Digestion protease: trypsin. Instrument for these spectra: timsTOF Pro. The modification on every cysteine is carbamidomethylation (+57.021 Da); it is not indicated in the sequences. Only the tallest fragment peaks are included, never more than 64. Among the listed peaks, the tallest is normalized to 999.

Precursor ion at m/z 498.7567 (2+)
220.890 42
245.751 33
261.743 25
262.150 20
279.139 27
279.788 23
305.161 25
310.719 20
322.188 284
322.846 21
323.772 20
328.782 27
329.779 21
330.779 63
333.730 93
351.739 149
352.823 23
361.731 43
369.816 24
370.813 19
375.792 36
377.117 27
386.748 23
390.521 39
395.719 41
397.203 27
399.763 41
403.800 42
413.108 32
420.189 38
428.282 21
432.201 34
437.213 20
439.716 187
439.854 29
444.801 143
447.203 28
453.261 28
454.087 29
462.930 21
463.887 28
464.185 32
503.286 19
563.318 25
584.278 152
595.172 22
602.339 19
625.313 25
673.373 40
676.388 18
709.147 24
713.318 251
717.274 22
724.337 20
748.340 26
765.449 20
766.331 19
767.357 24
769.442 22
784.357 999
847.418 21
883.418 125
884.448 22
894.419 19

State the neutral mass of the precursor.
Evaluating 2 × (m/z − 1.00728) gives 995.499 Da.

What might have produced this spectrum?
  LVAEFDFR	99%

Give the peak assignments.
y2-NH3 305.161, y2 322.188, y3-NH3 420.189, y3 437.213, y4 584.278, y5 713.318, y6-H2O 766.331, y6 784.357, y7 883.418

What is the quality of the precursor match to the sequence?
Error in ppm: -8.8 (calculated m/z 498.7611).

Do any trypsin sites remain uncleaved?
There are none.

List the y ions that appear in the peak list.
y2, y3, y4, y5, y6 and y7.

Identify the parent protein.
Growth arrest-specific protein 6 (GAS6, A0A3Q1MAA6), residues 314 to 321.